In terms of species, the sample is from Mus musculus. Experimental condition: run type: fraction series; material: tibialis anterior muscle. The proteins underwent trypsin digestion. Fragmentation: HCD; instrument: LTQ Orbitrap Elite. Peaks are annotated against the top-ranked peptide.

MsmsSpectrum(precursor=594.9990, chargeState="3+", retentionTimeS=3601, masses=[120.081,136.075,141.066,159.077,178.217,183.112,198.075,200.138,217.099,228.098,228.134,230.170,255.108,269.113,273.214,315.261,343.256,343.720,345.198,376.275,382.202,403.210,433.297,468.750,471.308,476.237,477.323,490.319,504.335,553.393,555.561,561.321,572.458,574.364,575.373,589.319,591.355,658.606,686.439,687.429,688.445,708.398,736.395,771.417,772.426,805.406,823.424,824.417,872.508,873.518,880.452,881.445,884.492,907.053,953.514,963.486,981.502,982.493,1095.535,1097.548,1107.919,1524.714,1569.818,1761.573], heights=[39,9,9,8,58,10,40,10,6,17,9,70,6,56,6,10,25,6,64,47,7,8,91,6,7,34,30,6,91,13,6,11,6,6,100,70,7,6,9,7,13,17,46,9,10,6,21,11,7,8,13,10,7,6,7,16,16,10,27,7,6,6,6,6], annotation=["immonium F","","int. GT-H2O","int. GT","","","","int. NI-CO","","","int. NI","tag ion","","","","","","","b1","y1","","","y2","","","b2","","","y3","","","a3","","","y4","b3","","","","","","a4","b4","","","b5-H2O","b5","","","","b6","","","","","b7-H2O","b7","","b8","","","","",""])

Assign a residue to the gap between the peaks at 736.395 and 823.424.
gap=87.029; residue=serine (S); residue mass=87.032

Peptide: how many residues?
A total of 13 residues.

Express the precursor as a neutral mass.
A neutral mass of 1781.975 Da follows from (m/z − 1.00728) × 3.

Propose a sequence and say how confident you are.
[TMT6plex]-N[Deamidated]MLFSGTNIAAGK[TMT6plex] [99%]

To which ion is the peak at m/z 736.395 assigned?
Peak at m/z 736.395, assigned b4: the first 4 residues (NMLF), charge 1+.

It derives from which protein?
Sarcoplasmic/endoplasmic reticulum calcium ATPase 1 (Atp2a1, Q8R429), residues 206 to 218 (other genes whose proteins hold it: 1).

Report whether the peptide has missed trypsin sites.
No.

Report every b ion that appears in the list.
b1, b2, b3, b4, b5, b6, b7 and b8.